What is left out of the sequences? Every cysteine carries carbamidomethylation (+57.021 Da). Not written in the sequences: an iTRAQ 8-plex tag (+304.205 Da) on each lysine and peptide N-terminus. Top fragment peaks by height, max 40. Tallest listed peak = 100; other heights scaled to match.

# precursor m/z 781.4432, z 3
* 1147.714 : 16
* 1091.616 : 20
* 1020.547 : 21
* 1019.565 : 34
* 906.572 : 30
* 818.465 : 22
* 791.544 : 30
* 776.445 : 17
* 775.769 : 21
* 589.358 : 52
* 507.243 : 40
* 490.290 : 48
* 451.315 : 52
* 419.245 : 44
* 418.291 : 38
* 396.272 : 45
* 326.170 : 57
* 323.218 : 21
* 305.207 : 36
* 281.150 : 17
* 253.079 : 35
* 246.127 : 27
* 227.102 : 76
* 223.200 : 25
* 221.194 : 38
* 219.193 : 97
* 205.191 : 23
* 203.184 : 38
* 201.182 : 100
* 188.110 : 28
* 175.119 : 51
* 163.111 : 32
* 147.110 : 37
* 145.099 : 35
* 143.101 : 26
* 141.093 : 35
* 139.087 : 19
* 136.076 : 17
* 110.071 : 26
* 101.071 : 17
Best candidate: NAVTQTFEQIDALKR [0.99]
PTMs: only the fixed ones
Explained intensity: 23%
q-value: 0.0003
Species: Penaeus vannamei
Neutral mass: 2341.308 Da
Stretches of unproven order: N1-A2, T4-Q5, T6-E8, Q9-I10, A12-K14
Peak assignments:
* 1147.714 : 16 = y7
* 1091.616 : 20 = unassigned
* 1020.547 : 21 = unassigned
* 1019.565 : 34 = unassigned
* 906.572 : 30 = y5
* 818.465 : 22 = b5
* 791.544 : 30 = y4
* 776.445 : 17 = unassigned
* 775.769 : 21 = parent-NH3+++
* 589.358 : 52 = b3
* 507.243 : 40 = unassigned
* 490.290 : 48 = b2
* 451.315 : 52 = unassigned
* 419.245 : 44 = unassigned
* 418.291 : 38 = unassigned
* 396.272 : 45 = y4++
* 326.170 : 57 = unassigned
* 323.218 : 21 = unassigned
* 305.207 : 36 = unassigned
* 281.150 : 17 = unassigned
* 253.079 : 35 = unassigned
* 246.127 : 27 = unassigned
* 227.102 : 76 = unassigned
* 223.200 : 25 = unassigned
* 221.194 : 38 = unassigned
* 219.193 : 97 = unassigned
* 205.191 : 23 = unassigned
* 203.184 : 38 = unassigned
* 201.182 : 100 = unassigned
* 188.110 : 28 = unassigned
* 175.119 : 51 = y1
* 163.111 : 32 = unassigned
* 147.110 : 37 = unassigned
* 145.099 : 35 = unassigned
* 143.101 : 26 = unassigned
* 141.093 : 35 = unassigned
* 139.087 : 19 = unassigned
* 136.076 : 17 = unassigned
* 110.071 : 26 = unassigned
* 101.071 : 17 = immonium Q

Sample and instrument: The sample derives from Penaeus vannamei. Sample conditions: material: hepatopancreas; treatment: white spot syndrome virus infection; time: 12 h post infection. Protein cleavage by trypsin. Tandem mass spectra were obtained on Q Exactive HF.